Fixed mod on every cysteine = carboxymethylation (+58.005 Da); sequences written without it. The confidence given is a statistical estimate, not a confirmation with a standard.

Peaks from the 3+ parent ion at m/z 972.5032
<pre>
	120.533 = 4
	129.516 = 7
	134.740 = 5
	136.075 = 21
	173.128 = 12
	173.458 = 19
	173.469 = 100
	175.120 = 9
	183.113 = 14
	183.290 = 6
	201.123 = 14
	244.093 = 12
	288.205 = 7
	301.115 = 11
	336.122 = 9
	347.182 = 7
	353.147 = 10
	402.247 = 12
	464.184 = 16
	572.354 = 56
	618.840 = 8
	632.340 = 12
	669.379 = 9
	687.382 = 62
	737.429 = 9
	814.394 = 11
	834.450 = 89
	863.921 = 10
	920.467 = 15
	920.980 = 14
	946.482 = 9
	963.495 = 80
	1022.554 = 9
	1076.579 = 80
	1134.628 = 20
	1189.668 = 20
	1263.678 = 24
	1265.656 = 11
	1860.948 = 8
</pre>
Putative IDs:
- VTVGSIAHQAGLEYGDQLLEFN[Deamidated]GINLR	90%
Modified residues: deamidation on N22
Formula: C129H203N35O42
Mass error: +1.8 ppm
Bonds covered: 12 of 26
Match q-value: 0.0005
From protein: Disks large homolog 5 (DLG5, Q8TDM6)
Residues: 1377-1403
Protein's organism: Homo sapiens
Neutral mass: 2914.488 Da
Residues whose order the peaks leave open: V1-T2, V3-L12, Y14-Q17, G23-I24
Annotated peaks: y7+ at 834.45, y9+ at 1076.58, y8+ at 963.50, y6+ at 687.38, y5+ at 572.35, b13+ at 1263.68, imm. Y at 136.08, y10+ at 1189.67, b12+ at 1134.63, b18++ at 920.47, b2-H2O+ at 183.11, b2+ at 201.12, y3+ at 402.25, internal DQ at 244.09, a2+ at 173.13, b13++ at 632.34, internal GDQ at 301.12, b17++ at 863.92, y1+ at 175.12, internal YGD at 336.12, y2+ at 288.21

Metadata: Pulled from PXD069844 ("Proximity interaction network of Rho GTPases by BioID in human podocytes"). Taxonomy: Homo sapiens. enzyme=trypsin. These spectra were measured on Orbitrap Fusion.